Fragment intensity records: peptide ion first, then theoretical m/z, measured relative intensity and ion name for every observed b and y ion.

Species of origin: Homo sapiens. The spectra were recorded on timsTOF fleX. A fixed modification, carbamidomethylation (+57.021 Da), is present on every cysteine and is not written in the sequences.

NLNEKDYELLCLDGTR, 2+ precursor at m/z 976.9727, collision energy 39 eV
[
	333.19 (91.9) = y3
	342.18 (37.1) = b3
	599.31 (100.0) = b5
	877.41 (69.3) = b7
	947.50 (88.7) = y8
	1006.45 (45.2) = b8
	1239.60 (50.0) = y10
]

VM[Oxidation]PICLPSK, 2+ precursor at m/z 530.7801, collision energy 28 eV
[
	234.14 (4.2) = y2
	247.11 (9.3) = b2
	331.20 (3.2) = y3
	444.28 (4.7) = y4
	457.25 (0.7) = b4
	604.31 (7.0) = y5
	617.28 (3.3) = b5
	717.40 (4.0) = y6
	730.36 (4.1) = b6
	814.45 (100.0) = y7
	961.48 (5.2) = y8
]

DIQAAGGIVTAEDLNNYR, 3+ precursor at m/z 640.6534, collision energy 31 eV
[
	229.12 (39.2) = b2
	338.18 (70.9) = y2
	357.18 (27.7) = b3
	428.21 (35.9) = b4
	452.23 (31.8) = y3
	462.21 (44.7) = y7++
	497.73 (36.9) = y8++
	499.25 (36.9) = b5
	548.26 (37.8) = y9++
	556.27 (42.8) = b6
	566.27 (42.8) = y4
	597.79 (41.9) = y10++
	613.29 (69.6) = b7
	679.35 (66.4) = y5
	726.38 (42.4) = b8
	746.87 (24.9) = y14++
	782.39 (37.8) = y15++
	794.38 (100.0) = y6
	825.45 (30.4) = b9
	846.42 (47.5) = y16++
	923.42 (6.5) = y7
	926.49 (24.4) = b10
	994.46 (19.8) = y8
	997.53 (21.2) = b11
	1095.51 (26.7) = y9
	1194.57 (5.1) = y10
	1468.73 (5.5) = b15
]

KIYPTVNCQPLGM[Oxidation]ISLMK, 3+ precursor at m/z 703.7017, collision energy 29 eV
[
	278.15 (34.8) = y2
	405.25 (100.0) = b3
	408.73 (32.9) = b7++
	454.75 (54.6) = y8++
	478.27 (54.1) = y4
	488.75 (60.3) = b8++
	502.30 (48.4) = b4
	503.28 (49.7) = y9++
	552.78 (43.5) = b9++
	591.35 (29.2) = y5
	601.31 (47.8) = b10++
	603.35 (53.4) = b5
	647.32 (69.6) = y11++
	657.85 (41.6) = b11++
	702.42 (69.6) = b6
	704.34 (65.2) = y12++
	738.39 (48.4) = y6
	759.88 (57.1) = b13++
	795.41 (66.5) = y7
	804.40 (51.6) = y14++
	816.46 (23.6) = b7
	852.93 (60.9) = y15++
	908.49 (98.1) = y8
	934.46 (32.9) = y16++
	976.49 (6.2) = b8
	982.00 (49.7) = b17++
	1005.55 (67.7) = y9
	1104.55 (24.8) = b9
	1133.61 (31.7) = y10
]

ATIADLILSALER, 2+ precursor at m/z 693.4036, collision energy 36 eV
[
	286.18 (36.9) = b3
	304.16 (15.7) = y2
	357.21 (30.1) = b4
	417.25 (83.5) = y3
	472.24 (37.3) = b5
	488.28 (13.6) = y4
	575.31 (44.9) = y5
	585.32 (37.3) = b6
	688.40 (100.0) = y6
	698.41 (32.6) = b7
	801.48 (63.6) = y7
	811.49 (18.6) = b8
	914.57 (55.5) = y8
	1029.59 (66.1) = y9
	1100.63 (26.7) = y10
	1213.72 (10.2) = y11
]

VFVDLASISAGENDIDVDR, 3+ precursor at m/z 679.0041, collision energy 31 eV
[
	290.15 (72.4) = y2
	423.70 (9.8) = y7++
	461.24 (66.7) = b4
	488.22 (100.0) = y8++
	504.24 (69.1) = y4
	516.73 (69.9) = y9++
	552.25 (51.2) = y10++
	595.77 (97.6) = y11++
	617.33 (39.0) = y5
	645.36 (55.3) = b6
	652.31 (58.5) = y12++
	695.83 (66.7) = y13++
	732.35 (66.7) = y6
	732.39 (92.7) = b7
	845.48 (34.2) = b8
	846.40 (61.0) = y7
	932.51 (63.4) = b9
	975.44 (9.8) = y8
	1032.46 (56.9) = y9
	1103.50 (8.9) = y10
	1190.53 (50.4) = y11
	1418.68 (48.0) = b14
]

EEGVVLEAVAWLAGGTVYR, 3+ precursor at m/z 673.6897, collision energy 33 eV
[
	338.18 (28.6) = y2
	415.18 (23.0) = b4
	437.25 (22.2) = y3
	511.77 (87.1) = y9++
	514.25 (14.1) = b5
	538.30 (47.2) = y4
	595.32 (21.8) = y5
	627.33 (38.7) = b6
	652.34 (56.8) = y6
	723.38 (100.0) = y7
	756.38 (33.5) = b7
	827.41 (39.1) = b8
	836.46 (37.1) = y8
	926.48 (14.9) = b9
	997.52 (54.4) = b10
	1022.54 (20.2) = y9
	1093.58 (38.3) = y10
	1183.60 (18.1) = b11
]

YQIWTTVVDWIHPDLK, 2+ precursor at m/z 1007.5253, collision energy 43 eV
[
	260.20 (47.4) = y2
	292.13 (86.6) = b2
	375.22 (50.5) = y3
	405.21 (36.1) = b3
	472.28 (55.7) = y4
	591.29 (44.3) = b4
	609.34 (77.3) = y5
	692.34 (30.9) = b5
	793.39 (41.2) = b6
	892.46 (63.9) = b7
	991.52 (42.3) = b8
	1023.53 (40.2) = y8
	1122.59 (47.4) = y9
	1221.66 (30.9) = y10
	1322.71 (59.8) = y11
	1405.72 (26.8) = b11
	1423.76 (100.0) = y12
]

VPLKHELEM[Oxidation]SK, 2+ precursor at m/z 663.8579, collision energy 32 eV
[
	310.21 (78.5) = b3
	381.18 (92.5) = y3
	438.31 (67.7) = b4
	623.31 (41.9) = y5
	704.41 (67.7) = b6
	752.35 (97.9) = y6
	889.41 (79.6) = y7
	946.54 (57.0) = b8
	1093.57 (72.0) = b9
	1130.59 (100.0) = y9
]

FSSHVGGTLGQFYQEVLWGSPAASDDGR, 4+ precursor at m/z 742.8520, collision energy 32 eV
[
	346.15 (20.6) = y7++
	394.68 (52.3) = y8++
	438.20 (100.0) = y9++
	462.19 (29.6) = y4
	536.26 (45.5) = b11++
	549.23 (23.6) = y5
	558.27 (24.0) = b5
	559.75 (49.8) = y11++
	609.80 (65.2) = b12++
	616.29 (79.0) = y12++
	620.26 (49.8) = y6
	665.82 (28.8) = y13++
	672.31 (26.2) = b7
	691.30 (36.5) = y7
	691.33 (30.1) = b13++
	730.34 (38.6) = y14++
	755.36 (37.8) = b14++
	773.36 (21.5) = b8
	788.35 (77.7) = y8
	794.37 (41.2) = y15++
	819.88 (34.8) = b15++
	869.42 (37.8) = b16++
	875.39 (63.5) = y9
	875.91 (44.6) = y16++
	886.44 (20.2) = b9
	925.96 (28.3) = b17++
	932.41 (43.4) = y10
	943.46 (28.8) = b10
	1019.00 (13.7) = b18++
	1047.51 (36.9) = b19++
	1071.52 (11.6) = b11
	1091.02 (38.6) = b20++
	1118.49 (27.9) = y11
	1218.59 (31.3) = b12
	1231.57 (36.5) = y12
	1330.64 (27.9) = y13
]

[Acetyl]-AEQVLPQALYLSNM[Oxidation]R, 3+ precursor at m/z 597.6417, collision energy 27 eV
[
	371.16 (100.0) = b3
	400.19 (67.7) = y6++
	436.20 (45.4) = y3
	523.23 (45.4) = y4
	583.31 (50.0) = b5
	604.81 (90.0) = y10++
	636.31 (90.8) = y5
	661.35 (63.9) = y11++
	799.38 (37.7) = y6
	879.46 (57.7) = b8
	912.46 (56.9) = y7
	983.50 (50.8) = y8
	1208.61 (13.1) = y10
]